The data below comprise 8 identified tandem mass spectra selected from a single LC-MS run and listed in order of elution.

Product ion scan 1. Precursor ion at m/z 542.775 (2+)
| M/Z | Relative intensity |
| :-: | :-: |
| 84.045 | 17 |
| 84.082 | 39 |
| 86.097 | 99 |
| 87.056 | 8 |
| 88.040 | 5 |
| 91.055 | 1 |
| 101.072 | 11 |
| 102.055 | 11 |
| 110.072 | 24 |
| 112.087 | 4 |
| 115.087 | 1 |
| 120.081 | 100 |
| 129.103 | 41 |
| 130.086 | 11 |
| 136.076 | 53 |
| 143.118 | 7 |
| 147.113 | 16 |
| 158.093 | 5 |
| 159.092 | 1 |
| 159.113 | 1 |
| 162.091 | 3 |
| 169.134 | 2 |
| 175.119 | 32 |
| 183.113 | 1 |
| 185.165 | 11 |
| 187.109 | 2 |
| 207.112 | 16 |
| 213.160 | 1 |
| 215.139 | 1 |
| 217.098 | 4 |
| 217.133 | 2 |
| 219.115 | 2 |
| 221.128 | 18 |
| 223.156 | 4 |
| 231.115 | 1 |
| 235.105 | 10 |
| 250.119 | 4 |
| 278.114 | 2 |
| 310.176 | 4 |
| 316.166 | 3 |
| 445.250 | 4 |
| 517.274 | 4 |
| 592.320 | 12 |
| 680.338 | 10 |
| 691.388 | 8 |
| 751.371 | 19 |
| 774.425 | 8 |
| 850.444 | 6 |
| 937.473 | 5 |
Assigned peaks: 175.119 is y1+ +R; 517.274 is y4+ +NLD; 680.338 is y5+ +Y; 751.371 is y6+ +A; 850.444 is y7+ +V; 937.473 is y8+ +S; 235.105 is b2+ +FS; 158.093 is y1-NH3+; 217.098 is b2-H2O+; 316.166 is b3-H2O+; 207.112 is a2+; 159.113 is internal SV-CO; 187.109 is internal SV; 250.119 is internal YN-CO; 278.114 is internal YN; 86.097 is immonium L/I; 87.056 is immonium N; 88.040 is immonium D; 112.087 is immonium R-NH3; 120.081 is immonium F; 136.076 is immonium Y
Candidate: FSVAYNLDR
Assignment confidence: secure, 99%
Competing matches: none found

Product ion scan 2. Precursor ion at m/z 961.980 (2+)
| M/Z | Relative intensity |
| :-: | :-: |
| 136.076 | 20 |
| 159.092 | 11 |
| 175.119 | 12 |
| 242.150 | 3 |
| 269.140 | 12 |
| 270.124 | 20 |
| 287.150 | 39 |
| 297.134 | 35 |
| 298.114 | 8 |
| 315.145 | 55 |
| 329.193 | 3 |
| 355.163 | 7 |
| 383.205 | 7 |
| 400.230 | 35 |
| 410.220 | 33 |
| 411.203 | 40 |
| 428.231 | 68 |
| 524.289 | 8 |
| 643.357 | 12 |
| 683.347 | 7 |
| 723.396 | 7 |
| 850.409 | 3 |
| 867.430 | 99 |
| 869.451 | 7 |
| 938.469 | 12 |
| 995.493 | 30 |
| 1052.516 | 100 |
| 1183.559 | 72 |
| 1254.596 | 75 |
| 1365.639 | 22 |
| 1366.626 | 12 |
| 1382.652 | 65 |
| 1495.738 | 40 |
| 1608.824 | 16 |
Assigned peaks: 175.119 is y1+ +R; 329.193 is y3+ +GP; 400.230 is y4+ +A; 683.347 is y7+ +GPE; 867.430 is y9+ +PS; 938.469 is y10+ +A; 995.493 is y11+ +G; 1052.516 is y12+ +G; 1183.559 is y13+ +M; 1254.596 is y14+ +A; 1382.652 is y15+ +Q; 1495.738 is y16+ +I; 1608.824 is y17+ +L; 315.145 is b2+ +QW; 428.231 is b3+ +L; 383.205 is y4-NH3+; 850.409 is y9-NH3+; 1365.639 is y15-NH3+; 297.134 is b2-H2O+; 298.114 is b2-NH3+; 410.220 is b3-H2O+; 411.203 is b3-NH3+; 524.289 is b4-NH3+; 287.150 is a2+; 242.150 is internal IQ; 355.163 is internal GPEA; 159.092 is immonium W
Candidate: QWLIQAMGGAPSGPEAGPR
Assignment confidence: secure, 99%
Competing matches: none found

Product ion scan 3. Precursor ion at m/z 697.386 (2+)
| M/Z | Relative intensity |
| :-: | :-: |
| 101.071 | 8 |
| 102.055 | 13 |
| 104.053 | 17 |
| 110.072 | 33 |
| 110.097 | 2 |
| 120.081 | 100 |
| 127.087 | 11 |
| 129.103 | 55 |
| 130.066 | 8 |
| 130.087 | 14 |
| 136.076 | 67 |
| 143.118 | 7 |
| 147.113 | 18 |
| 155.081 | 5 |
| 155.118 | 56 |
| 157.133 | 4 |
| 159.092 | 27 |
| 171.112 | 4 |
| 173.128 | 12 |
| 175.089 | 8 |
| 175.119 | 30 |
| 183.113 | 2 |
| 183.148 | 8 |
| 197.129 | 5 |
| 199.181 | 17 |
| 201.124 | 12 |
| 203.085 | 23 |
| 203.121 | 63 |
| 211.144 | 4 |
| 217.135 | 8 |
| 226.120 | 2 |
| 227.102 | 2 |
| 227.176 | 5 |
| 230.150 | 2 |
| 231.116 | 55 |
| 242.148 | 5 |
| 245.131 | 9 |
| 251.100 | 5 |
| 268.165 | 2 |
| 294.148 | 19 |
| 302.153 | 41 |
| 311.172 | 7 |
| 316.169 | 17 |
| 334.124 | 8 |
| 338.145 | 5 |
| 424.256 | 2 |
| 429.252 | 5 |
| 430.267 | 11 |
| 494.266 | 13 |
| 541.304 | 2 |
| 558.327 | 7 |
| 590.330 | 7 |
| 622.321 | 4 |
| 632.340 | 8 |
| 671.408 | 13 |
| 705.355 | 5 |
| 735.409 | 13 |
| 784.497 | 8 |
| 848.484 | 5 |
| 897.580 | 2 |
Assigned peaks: 147.113 is y1+ +K; 294.148 is y2+ +M(+15.99); 494.266 is y4+ +SI; 622.321 is y5+ +Q; 735.409 is y6+ +I; 848.484 is y7+ +I; 231.116 is b2+ +VM; 302.153 is b3+ +A; 129.103 is y1-H2O+; 130.087 is y1-NH3+; 230.150 is y2-CH4SO+; 430.267 is y4-CH4SO+; 558.327 is y5-CH4SO+; 671.408 is y6-CH4SO+; 784.497 is y7-CH4SO+; 897.580 is y8-CH4SO+; 203.121 is a2+; 316.169 is internal AML; 334.124 is internal MAM; 429.252 is internal AMLI; 101.071 is immonium Q; 104.053 is immonium M
Candidate: VMAMLIIQSIM(+15.99)K
Assignment confidence: secure, 99%
Competing matches: none found

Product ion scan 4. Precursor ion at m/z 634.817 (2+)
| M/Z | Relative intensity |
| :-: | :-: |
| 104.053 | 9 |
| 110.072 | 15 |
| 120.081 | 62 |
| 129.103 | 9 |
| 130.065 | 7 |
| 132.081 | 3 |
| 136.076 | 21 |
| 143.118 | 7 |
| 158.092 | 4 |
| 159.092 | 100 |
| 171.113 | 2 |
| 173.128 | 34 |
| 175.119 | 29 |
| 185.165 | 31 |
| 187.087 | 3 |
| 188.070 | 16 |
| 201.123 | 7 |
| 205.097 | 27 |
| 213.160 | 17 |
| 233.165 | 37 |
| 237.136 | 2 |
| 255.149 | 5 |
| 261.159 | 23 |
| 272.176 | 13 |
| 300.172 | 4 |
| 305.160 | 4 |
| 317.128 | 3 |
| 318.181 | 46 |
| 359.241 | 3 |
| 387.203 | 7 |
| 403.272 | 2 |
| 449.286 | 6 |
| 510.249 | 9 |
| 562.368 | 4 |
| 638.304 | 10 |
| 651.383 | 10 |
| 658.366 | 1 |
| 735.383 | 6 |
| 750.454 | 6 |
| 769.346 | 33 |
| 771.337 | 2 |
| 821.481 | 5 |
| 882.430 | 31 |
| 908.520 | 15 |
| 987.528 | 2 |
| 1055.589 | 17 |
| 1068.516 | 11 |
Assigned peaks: 175.119 is y1+ +R; 510.249 is y4+ +GMF; 638.304 is y5+ +Q; 769.346 is y6+ +M; 882.430 is y7+ +L; 1068.516 is y8+ +W; 201.123 is b2+ +SL; 387.203 is b3+ +W; 158.092 is y1-NH3+; 305.160 is y2-NH3+; 173.128 is a2+; 272.176 is internal LW-CO; 300.172 is internal LW; 317.128 is internal MQG; 104.053 is immonium M; 120.081 is immonium F; 159.092 is immonium W
Candidate: SLWLMQGMFR
Assignment confidence: secure, 99%
Competing matches: none found
Likely also present: VLFSAVYLLSR, 2+, precursor 634.37. Ions: 213.160 is b2+; 651.383 is y5+; 750.454 is y6+; 821.481 is y7+; 908.520 is y8+; 1055.589 is y9+

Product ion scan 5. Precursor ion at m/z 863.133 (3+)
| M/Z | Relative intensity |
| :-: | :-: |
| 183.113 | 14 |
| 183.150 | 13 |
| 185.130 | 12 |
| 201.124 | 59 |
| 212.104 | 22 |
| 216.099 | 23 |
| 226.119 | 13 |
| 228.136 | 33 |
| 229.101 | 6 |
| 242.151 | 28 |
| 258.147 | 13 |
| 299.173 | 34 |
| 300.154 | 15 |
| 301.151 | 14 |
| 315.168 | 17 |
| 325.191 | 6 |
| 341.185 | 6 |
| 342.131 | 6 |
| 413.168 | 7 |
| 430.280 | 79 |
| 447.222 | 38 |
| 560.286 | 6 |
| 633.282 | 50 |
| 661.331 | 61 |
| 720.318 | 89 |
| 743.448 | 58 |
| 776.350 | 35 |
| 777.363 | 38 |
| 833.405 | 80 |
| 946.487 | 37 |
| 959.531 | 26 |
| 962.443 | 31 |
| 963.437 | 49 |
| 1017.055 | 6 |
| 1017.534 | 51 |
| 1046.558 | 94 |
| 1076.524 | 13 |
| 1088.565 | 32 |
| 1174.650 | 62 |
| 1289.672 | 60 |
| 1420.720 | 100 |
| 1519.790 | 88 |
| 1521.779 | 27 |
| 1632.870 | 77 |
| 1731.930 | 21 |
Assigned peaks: 430.280 is y4+; 743.448 is y7+ +VVD; 959.531 is y9+ +TD; 1046.558 is y10+ +S; 1174.650 is y11+ +K; 1289.672 is y12+ +D; 1420.720 is y13+ +M; 1519.790 is y14+ +V; 1632.870 is y15+ +I; 1731.930 is y16+ +V; 299.173 is b3+ +AVQ; 185.130 is internal AI; 216.099 is internal QS; 228.136 is internal VQ; 242.151 is internal AAV; 258.147 is internal SGL; 301.151 is internal GTAA; 315.168 is internal VQS
Candidate: AVQSGLGTAAVIVMDKSTDVVDAIAR
Assignment confidence: probable, 90%
Competing matches: none found

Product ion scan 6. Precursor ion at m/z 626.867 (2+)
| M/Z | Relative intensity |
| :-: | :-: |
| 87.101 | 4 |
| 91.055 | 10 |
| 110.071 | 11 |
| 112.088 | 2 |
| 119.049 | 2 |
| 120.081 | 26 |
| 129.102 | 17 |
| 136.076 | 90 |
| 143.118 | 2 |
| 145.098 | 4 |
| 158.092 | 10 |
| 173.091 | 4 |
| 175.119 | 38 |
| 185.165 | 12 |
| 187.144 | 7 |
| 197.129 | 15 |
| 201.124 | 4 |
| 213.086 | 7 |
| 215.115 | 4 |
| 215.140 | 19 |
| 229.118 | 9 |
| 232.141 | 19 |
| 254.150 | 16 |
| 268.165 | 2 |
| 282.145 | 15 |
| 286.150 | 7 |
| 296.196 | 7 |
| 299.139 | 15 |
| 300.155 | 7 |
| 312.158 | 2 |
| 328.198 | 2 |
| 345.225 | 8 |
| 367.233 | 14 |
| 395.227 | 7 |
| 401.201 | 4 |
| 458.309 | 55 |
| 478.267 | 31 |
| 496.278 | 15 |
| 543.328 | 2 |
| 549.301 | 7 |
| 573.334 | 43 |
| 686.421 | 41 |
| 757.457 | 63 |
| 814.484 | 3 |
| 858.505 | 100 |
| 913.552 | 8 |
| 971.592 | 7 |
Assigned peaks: 175.119 is y1+ +R; 232.141 is y2+ +G; 345.225 is y3+ +L; 458.309 is y4+ +L; 573.334 is y5+ +D; 686.421 is y6+ +I; 757.457 is y7+ +A; 858.505 is y8+ +T; 971.592 is y9+ +I; 282.145 is b3+ +(-17.03)-QAV; 395.227 is b4+ +I; 496.278 is b5+ +T; 158.092 is y1-NH3+; 215.115 is y2-NH3+; 328.198 is y3-NH3+; 478.267 is b5-H2O+; 549.301 is b6-H2O+; 254.150 is a3+; 367.233 is a4+; 145.098 is internal TA-CO; 173.091 is internal TA; 187.144 is internal IT-CO; 197.129 is internal IT-H2O; 201.124 is internal ID-CO; 215.140 is internal IT; 229.118 is internal ID; 300.155 is internal AID; 401.201 is internal TAID; 112.088 is immonium R-NH3
Candidate: (-17.03)-QAVITAIDLLGR
Assignment confidence: secure, 99%
Competing matches: none found

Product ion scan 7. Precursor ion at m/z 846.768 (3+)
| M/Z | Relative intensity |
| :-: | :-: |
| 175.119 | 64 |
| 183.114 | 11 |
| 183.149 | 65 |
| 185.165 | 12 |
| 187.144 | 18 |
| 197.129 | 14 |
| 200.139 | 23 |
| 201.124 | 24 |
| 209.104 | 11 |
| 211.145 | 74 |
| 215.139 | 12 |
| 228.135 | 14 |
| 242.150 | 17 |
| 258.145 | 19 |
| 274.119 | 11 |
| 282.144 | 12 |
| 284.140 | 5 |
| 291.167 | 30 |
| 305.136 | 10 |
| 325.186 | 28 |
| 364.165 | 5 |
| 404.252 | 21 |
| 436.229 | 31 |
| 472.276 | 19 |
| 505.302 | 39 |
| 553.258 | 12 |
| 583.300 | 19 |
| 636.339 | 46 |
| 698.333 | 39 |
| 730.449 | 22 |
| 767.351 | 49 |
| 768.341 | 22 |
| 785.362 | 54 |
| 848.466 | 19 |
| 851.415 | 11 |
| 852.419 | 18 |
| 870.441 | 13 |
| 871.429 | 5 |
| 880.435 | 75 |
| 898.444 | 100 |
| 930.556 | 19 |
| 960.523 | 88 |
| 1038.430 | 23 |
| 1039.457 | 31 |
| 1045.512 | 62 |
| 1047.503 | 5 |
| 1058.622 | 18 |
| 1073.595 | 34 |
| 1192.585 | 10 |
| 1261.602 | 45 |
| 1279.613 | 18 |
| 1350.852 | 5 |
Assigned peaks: 291.167 is y3+ +GSK; 404.252 is y4+ +L; 505.302 is y5+ +T; 636.339 is y6+ +M; 960.523 is y9+ +NPL; 1073.595 is y10+ +L; 209.104 is b2+ +HA; 436.229 is b4+ +NL; 583.300 is b5+ +F; 698.333 is b6+ +D; 785.362 is b7+ +S; 898.444 is b8+ +I; 1045.512 is b9+ +F; 1192.585 is b10+ +F; 1279.613 is b11+ +S; 305.136 is b3-H2O+; 767.351 is b7-H2O+; 768.341 is b7-NH3+; 880.435 is b8-H2O+; 1261.602 is b11-H2O+; 183.114 is internal SI-H2O; 183.149 is internal PL-CO; 187.144 is internal TL-CO; 197.129 is internal TL-H2O; 200.139 is internal NL-CO; 201.124 is internal SI; 211.145 is internal PL; 215.139 is internal TL; 228.135 is internal NL; 258.145 is internal LGS; 274.119 is internal SW; 325.186 is internal LNP
Candidate: HANLFDSIFFSWLNPLMTLGSK
Assignment confidence: secure, 99%
Competing matches: none found

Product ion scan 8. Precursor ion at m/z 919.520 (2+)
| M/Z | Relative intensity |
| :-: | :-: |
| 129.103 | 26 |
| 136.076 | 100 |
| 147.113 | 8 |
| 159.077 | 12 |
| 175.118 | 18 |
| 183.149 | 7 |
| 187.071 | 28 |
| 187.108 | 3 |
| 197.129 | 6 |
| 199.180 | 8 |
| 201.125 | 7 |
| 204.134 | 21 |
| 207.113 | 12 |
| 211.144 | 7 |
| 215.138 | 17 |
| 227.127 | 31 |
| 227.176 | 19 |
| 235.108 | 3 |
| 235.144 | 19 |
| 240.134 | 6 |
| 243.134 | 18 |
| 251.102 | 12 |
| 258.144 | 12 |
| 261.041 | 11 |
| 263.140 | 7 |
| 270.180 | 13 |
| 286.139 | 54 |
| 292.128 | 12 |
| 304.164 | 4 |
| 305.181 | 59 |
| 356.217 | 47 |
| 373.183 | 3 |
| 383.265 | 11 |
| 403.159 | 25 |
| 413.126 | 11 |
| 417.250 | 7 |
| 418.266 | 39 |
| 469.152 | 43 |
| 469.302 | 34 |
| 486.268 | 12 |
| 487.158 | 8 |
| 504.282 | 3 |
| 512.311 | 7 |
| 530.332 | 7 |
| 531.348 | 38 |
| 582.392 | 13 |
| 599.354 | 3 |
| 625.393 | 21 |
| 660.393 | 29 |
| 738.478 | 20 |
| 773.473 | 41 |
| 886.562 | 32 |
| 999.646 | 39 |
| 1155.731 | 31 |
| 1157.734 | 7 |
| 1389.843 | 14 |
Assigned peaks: 147.113 is y1+ +K; 204.134 is y2+ +G; 305.181 is y3+ +T; 418.266 is y4+ +L; 531.348 is y5+ +L; 660.393 is y6+ +E; 773.473 is y7+ +L; 886.562 is y8+ +I; 999.646 is y9+ +L; 1155.731 is y11+ +GV; 1389.843 is y13+ +SF; 187.071 is b2+ +AD; 286.139 is b3+ +V; 129.103 is y1-H2O+; 187.108 is y2-NH3+; 159.077 is a2+; 258.144 is a3+; 197.129 is internal LT-H2O; 199.180 is internal LI-CO; 207.113 is internal SF-CO; 215.138 is internal LT; 227.176 is internal LI; 235.108 is internal SF; 235.144 is internal VY-CO; 243.134 is internal LE; 251.102 is internal YS; 263.140 is internal VY; 270.180 is internal GVL; 292.128 is internal SFG; 304.164 is internal FGV; 356.217 is internal ILE; 383.265 is internal GVLI; 417.250 is internal FGVL; 469.302 is internal LILE; 136.076 is immonium Y
Candidate: ADVYSFGVLILELLTGK
Assignment confidence: secure, 99%
Competing matches: none found

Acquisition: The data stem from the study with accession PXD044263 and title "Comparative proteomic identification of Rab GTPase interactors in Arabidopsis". The material is from Arabidopsis thaliana. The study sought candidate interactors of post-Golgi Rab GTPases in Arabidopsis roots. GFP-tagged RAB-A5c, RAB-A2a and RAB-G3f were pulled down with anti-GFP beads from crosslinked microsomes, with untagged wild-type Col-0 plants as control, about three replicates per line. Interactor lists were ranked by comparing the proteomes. The sample: strain: Col-0; material: roots; treatment: naphthyl acetic acid; dose: 5 µM; time: 3 days after treatment (17 days growth); medium: 0.3x Murashige and Skoog, 1% sucrose, liquid; extract: anti-GFP co-immunoprecipitation of crosslinked microsomes. For digestion, trypsin was used. Spectra from Q Exactive.